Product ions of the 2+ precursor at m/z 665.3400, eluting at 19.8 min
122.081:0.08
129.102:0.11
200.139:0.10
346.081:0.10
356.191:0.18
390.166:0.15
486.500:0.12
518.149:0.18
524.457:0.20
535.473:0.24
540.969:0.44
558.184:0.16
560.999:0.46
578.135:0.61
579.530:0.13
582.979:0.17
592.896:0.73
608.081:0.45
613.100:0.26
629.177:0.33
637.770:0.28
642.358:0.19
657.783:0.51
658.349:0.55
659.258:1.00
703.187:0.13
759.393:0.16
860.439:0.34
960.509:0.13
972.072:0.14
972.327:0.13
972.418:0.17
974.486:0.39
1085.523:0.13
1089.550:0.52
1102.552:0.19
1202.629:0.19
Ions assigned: y6 = 658.349; y7 +T = 759.393; y8 +T = 860.439; y9 +N = 974.486; y10 +Q = 1102.552; b3 +NLQ = 356.191; y10-NH3 = 1085.523; a2 = 200.139
Assignment: NLQNTTPDLSAR
Reliability: 0.90
Could also be: none close
PTMs: none
Formula: C54H92N18O21
Precursor mass error: -2.3 ppm
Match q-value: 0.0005
From protein: phenylalanine--tRNA ligase (SS50377_12278, V6LSD9)
Species: Spironucleus salmonicida
Measured neutral mass: 1328.665 Da
Residues whose order the peaks leave open: N1-L2, P7-R12

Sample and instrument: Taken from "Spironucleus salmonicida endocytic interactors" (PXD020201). The analysed material came from Spironucleus salmonicida. Sample details: extract: native anti-HA co-immunoprecipitation eluate. Proteolytic enzyme: trypsin. Spectra from Orbitrap Fusion Lumos.